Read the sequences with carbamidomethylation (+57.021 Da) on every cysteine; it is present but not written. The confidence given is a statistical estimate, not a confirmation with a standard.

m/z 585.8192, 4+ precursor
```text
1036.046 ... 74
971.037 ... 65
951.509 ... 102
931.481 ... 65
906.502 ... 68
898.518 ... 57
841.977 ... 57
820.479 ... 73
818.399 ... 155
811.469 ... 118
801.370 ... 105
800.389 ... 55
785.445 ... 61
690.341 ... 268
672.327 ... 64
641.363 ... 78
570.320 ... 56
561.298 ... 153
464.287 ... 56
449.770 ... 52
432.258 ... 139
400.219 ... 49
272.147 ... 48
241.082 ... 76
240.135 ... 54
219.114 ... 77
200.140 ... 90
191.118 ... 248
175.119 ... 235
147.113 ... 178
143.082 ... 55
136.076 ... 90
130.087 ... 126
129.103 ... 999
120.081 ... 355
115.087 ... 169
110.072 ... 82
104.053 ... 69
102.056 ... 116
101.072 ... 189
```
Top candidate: AAKEEELLRLQQLQEEKER
Conf.: 0.99
PTMs: none
Mass error: +1.4 ppm
Matched intensity: 42%
From protein: Differentially expressed in FDCP 6 homolog (DEF6, Q9H4E7)
Protein's organism: Homo sapiens
Peaks accounted for: {"101.072": "Imm-Q", "102.056": "Imm-E", "115.087": "a2", "143.082": "b2", "175.119": "y1", "272.147": "y4-H2O²⁺", "400.219": "b4", "432.258": "y3", "561.298": "y4", "641.363": "b11²⁺", "672.327": "y5-H2O", "690.341": "y5", "785.445": "y12²⁺", "800.389": "y6-H2O", "801.370": "y6-NH3", "818.399": "y6", "841.977": "y13²⁺", "906.502": "y14²⁺", "931.481": "y7", "971.037": "y15²⁺"}

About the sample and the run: Taxon: Homo sapiens. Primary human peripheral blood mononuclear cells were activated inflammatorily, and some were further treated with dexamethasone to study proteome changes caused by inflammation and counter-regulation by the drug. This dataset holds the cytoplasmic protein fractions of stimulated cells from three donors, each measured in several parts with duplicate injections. Sample conditions: material: peripheral blood mononuclear cells; treatment: inflammatory stimulation; extract: cytoplasmic protein fraction; method: Q Exactive, shotgun LC-MS/MS. The proteins underwent trypsin digestion. Fragmentation was done with HCD.